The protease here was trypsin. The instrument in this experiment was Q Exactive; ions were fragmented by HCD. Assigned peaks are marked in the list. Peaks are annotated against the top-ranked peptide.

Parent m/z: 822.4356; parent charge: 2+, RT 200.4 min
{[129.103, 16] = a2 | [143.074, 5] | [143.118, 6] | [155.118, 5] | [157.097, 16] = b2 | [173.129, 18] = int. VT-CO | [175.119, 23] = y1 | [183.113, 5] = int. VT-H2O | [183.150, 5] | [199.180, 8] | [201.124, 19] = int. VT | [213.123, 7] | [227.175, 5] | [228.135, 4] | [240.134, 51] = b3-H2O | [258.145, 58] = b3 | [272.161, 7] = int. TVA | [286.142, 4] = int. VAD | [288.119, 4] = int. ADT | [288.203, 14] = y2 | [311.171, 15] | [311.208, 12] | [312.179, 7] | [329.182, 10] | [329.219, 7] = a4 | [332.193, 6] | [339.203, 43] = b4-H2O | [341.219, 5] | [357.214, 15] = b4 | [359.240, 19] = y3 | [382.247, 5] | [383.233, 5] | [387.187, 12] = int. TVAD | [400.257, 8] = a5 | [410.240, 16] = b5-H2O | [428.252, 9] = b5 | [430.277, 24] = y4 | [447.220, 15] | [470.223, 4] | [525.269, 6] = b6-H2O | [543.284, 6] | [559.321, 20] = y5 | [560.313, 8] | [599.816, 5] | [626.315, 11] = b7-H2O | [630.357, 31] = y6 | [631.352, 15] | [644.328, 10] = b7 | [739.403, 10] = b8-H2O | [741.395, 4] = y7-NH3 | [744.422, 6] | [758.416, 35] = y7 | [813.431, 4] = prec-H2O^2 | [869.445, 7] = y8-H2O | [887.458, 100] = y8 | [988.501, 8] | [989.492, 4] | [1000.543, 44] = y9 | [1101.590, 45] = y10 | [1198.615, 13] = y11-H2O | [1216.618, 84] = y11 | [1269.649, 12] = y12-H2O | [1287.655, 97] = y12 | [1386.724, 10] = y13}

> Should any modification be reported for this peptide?
No reportable modification.

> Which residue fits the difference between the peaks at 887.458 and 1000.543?
Subtraction gives 113.085, which matches the residue mass of leucine or isoleucine (L/I) (113.084).

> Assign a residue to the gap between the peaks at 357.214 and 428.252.
The residue matching the gap of 71.038 is alanine (A), residue mass 71.037.

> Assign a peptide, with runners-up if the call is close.
GVTVADTIEQAEAAIR - high